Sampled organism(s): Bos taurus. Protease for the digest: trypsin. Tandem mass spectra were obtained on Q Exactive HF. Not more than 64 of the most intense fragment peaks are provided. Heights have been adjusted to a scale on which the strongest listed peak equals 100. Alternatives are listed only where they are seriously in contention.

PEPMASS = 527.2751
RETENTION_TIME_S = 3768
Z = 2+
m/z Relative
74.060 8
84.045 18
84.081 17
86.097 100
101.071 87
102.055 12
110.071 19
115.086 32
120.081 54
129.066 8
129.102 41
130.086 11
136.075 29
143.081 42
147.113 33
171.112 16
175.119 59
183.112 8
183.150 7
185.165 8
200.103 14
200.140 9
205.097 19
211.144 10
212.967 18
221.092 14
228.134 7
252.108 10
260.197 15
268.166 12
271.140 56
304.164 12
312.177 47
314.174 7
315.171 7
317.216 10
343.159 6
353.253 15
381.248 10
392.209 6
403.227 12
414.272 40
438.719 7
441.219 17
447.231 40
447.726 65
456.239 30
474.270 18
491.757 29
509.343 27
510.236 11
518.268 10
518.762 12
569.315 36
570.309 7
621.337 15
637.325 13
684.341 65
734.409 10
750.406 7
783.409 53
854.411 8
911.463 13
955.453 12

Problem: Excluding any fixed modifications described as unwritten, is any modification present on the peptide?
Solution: No.

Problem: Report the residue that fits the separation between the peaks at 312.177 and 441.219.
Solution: Spacing 129.042 -> glutamate (E), residue mass 129.043.

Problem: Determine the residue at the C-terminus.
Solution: Arginine [R].

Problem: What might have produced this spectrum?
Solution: AAQVDKEHR
Chance of being right: 99%

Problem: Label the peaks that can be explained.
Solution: y1 (175.119), y2 (312.177), y3 (441.219), y4 (569.315), y5 (684.341), y6 (783.409), y6++ (392.209), y7 (911.463), y7++ (456.239), y8++ (491.757), b2 (143.081), b3 (271.140), y7-H2O++ (447.231), y7-NH3++ (447.726), a2 (115.086), parent-H2O++ (518.268), parent-NH3++ (518.762), internal AQ (200.103), internal QV-CO (200.140), internal QV (228.134), internal QVD (343.159), Imm-E-H2O (84.045), Imm-K-NH3 (84.081), Imm-Q (101.071), Imm-E (102.055), Imm-H (110.071)

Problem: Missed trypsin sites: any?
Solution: 1; cleavage was missed after K6.

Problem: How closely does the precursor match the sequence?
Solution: Error -0.6 ppm vs. calculated m/z 527.2754.

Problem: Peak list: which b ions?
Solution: b2 and b3.

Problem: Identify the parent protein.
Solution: Short-chain specific acyl-CoA dehydrogenase, mitochondrial (ACADS, Q3ZBF6), residues 57 to 65.